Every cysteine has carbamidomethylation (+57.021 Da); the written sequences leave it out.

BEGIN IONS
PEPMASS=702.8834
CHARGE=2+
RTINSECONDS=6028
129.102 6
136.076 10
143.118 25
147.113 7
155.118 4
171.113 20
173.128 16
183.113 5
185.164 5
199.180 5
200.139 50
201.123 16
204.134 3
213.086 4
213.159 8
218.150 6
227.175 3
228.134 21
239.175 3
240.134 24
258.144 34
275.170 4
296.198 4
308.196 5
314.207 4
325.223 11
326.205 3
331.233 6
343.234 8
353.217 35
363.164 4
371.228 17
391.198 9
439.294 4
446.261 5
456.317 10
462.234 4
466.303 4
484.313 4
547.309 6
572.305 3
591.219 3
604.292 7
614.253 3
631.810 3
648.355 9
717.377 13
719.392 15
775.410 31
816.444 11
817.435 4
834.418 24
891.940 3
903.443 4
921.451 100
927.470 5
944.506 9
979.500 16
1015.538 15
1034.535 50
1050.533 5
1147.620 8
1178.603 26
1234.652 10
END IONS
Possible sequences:
1. GLSLLSDATTDLAK (confidence 99%)
Molecular formula: C60H105N15O23
Matched intensity: 64%
Bonds covered: 12 of 13
From protein: Alanine--tRNA ligase (alaS, Q1MFZ9)
Protein's organism: Rhizobium johnstonii
Residues whose order the peaks leave open: G1-L2
Peaks accounted for:
| m/z | ion |
|---|---|
| 129.102 | y1-H2O |
| 143.118 | a2 |
| 147.113 | y1 |
| 171.113 | b2 |
| 199.180 | internal-LL-CO |
| 200.139 | y2-H2O |
| 201.123 | y2-NH3 |
| 218.150 | y2 |
| 227.175 | internal-LL |
| 240.134 | b3-H2O |
| 258.144 | b3 |
| 314.207 | y3-NH3 |
| 331.233 | y3 |
| 343.234 | a4 |
| 353.217 | b4-H2O |
| 371.228 | b4 |
| 446.261 | y4 |
| 456.317 | a5 |
| 466.303 | b5-H2O |
| 484.313 | b5 |
| 547.309 | y5 |
| 648.355 | y6 |
| 719.392 | y7 |
| 834.418 | y8 |
| 903.443 | y9-H2O |
| 921.451 | y9 |
| 1034.535 | y10 |
| 1147.620 | y11 |
| 1234.652 | y12 |
Probably co-isolated: NIYAQVIDDVAGK [z=2] - y2 204.134, b2 228.134, y3 275.170, b3 391.198, b4 462.234, y6 604.292, y7 717.377, y8 816.444, y9 944.506, y10 1015.538, y11 1178.603

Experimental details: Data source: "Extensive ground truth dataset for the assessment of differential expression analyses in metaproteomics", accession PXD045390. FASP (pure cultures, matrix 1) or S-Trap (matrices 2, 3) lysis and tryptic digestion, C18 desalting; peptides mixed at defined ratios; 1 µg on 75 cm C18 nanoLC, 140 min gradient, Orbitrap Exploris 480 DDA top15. Protein cleavage by trypsin. The peptide ions were fragmented by HCD; the mass spectrometer was Orbitrap Exploris 480.